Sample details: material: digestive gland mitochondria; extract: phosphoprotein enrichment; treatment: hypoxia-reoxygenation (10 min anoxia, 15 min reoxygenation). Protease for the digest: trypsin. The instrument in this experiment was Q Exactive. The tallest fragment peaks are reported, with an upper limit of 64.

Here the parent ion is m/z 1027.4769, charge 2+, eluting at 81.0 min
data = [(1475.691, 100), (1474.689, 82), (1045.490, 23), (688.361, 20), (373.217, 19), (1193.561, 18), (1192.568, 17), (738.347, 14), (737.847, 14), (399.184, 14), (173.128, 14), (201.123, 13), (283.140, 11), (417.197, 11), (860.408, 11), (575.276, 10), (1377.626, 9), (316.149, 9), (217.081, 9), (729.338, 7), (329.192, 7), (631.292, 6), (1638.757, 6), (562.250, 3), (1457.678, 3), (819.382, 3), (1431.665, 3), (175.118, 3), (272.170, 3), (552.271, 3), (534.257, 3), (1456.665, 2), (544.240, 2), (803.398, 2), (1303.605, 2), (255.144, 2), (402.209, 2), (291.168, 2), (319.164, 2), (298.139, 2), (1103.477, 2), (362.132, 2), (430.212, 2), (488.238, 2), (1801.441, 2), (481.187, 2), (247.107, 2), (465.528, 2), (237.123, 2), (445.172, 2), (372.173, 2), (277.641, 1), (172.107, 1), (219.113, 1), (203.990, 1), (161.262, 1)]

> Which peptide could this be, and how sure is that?
TVDTYPGQFGQGDISDTPR (confident)

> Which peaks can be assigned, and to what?
m/z 173.128: a2
m/z 175.118: y1
m/z 201.123: b2
m/z 217.081: int DT
m/z 255.144: y2-NH3
m/z 272.170: y2
m/z 283.140: int PGQ
m/z 298.139: b3-H2O
m/z 316.149: b3
m/z 373.217: y3
m/z 399.184: b4-H2O
m/z 417.197: b4
m/z 562.250: b5-H2O
m/z 575.276: y5
m/z 688.361: y6
m/z 729.338: y14-NH3^2
m/z 737.847: y14^2
m/z 738.347: y14^2+i
m/z 819.382: y15^2
m/z 860.408: y8
m/z 1045.490: y10
m/z 1192.568: y11
m/z 1193.561: y11+i
m/z 1377.626: y13
m/z 1456.665: y14-H2O
m/z 1457.678: y14-H2O+i
m/z 1474.689: y14
m/z 1475.691: y14+i

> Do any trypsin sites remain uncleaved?
None.

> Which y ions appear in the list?
y1, y2, y3, y5, y6, y8, y10, y11, y13, y14 and y15.

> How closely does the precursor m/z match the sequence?
The error is +0.2 ppm, given a calculated m/z of 1027.4767.

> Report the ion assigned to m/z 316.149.
Ion b3 is the peak at m/z 316.149: the first 3 residues (TVD), charge 1+.